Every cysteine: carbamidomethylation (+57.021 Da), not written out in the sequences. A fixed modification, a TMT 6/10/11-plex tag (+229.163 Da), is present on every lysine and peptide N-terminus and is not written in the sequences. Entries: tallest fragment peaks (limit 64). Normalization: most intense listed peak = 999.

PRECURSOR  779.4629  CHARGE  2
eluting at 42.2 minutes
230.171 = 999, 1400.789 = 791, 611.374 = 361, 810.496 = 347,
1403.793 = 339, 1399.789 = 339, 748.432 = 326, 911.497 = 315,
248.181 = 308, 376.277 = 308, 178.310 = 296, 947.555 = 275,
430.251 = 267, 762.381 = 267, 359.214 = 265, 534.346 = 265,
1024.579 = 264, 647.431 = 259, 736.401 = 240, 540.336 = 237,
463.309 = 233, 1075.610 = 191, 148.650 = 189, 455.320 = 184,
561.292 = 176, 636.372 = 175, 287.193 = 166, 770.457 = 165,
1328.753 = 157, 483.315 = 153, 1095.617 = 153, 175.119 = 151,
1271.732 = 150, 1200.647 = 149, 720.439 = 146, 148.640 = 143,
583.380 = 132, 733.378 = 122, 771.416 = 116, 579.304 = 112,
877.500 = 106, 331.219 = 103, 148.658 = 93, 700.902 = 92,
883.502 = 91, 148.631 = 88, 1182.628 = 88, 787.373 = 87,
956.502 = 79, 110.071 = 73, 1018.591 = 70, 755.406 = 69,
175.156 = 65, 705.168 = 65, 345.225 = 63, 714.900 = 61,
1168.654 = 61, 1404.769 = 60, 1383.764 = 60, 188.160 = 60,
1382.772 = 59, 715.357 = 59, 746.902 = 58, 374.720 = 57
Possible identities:
- GPVGAHYLASK (99%)
PTMs: only the fixed ones
Precursor error: +2.0 ppm
Cleavages seen: 9 of 10
Stretches of unproven order: P2-V3
Fragment assignments:
230.171 = 999 <intact tag>, 1400.789 = 791 <unassigned>, 611.374 = 361 <b5+>, 810.496 = 347 <y5+>,
1403.793 = 339 <unassigned>, 1399.789 = 339 <unassigned>, 748.432 = 326 <b6+>, 911.497 = 315 <b7+>,
248.181 = 308 <unassigned>, 376.277 = 308 <y1+>, 178.310 = 296 <unassigned>, 947.555 = 275 <y6+>,
430.251 = 267 <unassigned>, 762.381 = 267 <unassigned>, 359.214 = 265 <unassigned>, 534.346 = 265 <y3+>,
1024.579 = 264 <b8+>, 647.431 = 259 <y4+>, 736.401 = 240 <unassigned>, 540.336 = 237 <b4+>,
463.309 = 233 <y2+>, 1075.610 = 191 <y8+>, 148.650 = 189 <unassigned>, 455.320 = 184 <a3+>,
561.292 = 176 <unassigned>, 636.372 = 175 <y10++>, 287.193 = 166 <b1+>, 770.457 = 165 <precursor-H2O++>,
1328.753 = 157 <unassigned>, 483.315 = 153 <b3+>, 1095.617 = 153 <b9+>, 175.119 = 151 <unassigned>,
1271.732 = 150 <y10+>, 1200.647 = 149 <unassigned>, 720.439 = 146 <a6+>, 148.640 = 143 <unassigned>,
583.380 = 132 <a5+>, 733.378 = 122 <unassigned>, 771.416 = 116 <unassigned>, 579.304 = 112 <unassigned>,
877.500 = 106 <unassigned>, 331.219 = 103 <unassigned>, 148.658 = 93 <unassigned>, 700.902 = 92 <unassigned>,
883.502 = 91 <a7+>, 148.631 = 88 <unassigned>, 1182.628 = 88 <unassigned>, 787.373 = 87 <unassigned>,
956.502 = 79 <unassigned>, 110.071 = 73 <Imm-H>, 1018.591 = 70 <y7+>, 755.406 = 69 <unassigned>,
175.156 = 65 <unassigned>, 705.168 = 65 <unassigned>, 345.225 = 63 <unassigned>, 714.900 = 61 <unassigned>,
1168.654 = 61 <unassigned>, 1404.769 = 60 <unassigned>, 1383.764 = 60 <unassigned>, 188.160 = 60 <unassigned>,
1382.772 = 59 <unassigned>, 715.357 = 59 <unassigned>, 746.902 = 58 <unassigned>, 374.720 = 57 <b6++>

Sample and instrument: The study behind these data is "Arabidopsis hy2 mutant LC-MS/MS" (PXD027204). Sample organism: Arabidopsis thaliana. The sample: strain: Col-4; material: seedlings; genotype: wild type; medium: half-strength Murashige and Skoog, 1% sucrose, agar; fraction: 5. Enzyme: trypsin. Instrument: Orbitrap Fusion Lumos; fragmentation: HCD.